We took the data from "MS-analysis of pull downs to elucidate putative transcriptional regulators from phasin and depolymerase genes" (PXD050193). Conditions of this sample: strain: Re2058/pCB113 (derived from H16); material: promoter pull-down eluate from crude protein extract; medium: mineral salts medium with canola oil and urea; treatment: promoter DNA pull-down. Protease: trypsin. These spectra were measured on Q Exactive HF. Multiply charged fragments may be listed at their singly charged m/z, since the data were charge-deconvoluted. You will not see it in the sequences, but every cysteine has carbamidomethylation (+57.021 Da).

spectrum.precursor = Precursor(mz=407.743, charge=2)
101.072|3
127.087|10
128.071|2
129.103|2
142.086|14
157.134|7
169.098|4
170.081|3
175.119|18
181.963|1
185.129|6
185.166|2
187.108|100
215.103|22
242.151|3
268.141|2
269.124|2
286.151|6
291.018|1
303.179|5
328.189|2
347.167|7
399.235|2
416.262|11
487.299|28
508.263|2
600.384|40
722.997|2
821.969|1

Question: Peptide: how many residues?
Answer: 7 residues.

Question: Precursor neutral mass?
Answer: Take the m/z, subtract 1.00728, multiply what remains by 2, and you get 813.471 Da.

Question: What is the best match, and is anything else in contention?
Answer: DVLALQR - 0.98

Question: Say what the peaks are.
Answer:
a2	187.11
y5	600.38
y4	487.30
b2	215.10
y1	175.12
y3	416.26
LA-CO internal	157.13
y2-NH3	286.15
LA internal	185.13
y2	303.18
LQ internal	242.15
immonium Q	101.07
b3	328.19

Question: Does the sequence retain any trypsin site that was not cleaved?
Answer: No missed sites.

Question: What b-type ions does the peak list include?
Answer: b2 and b3.

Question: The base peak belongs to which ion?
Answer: The annotation at m/z 187.108 is a2, which stands for the first 2 residues (DV), charge 1+, minus CO.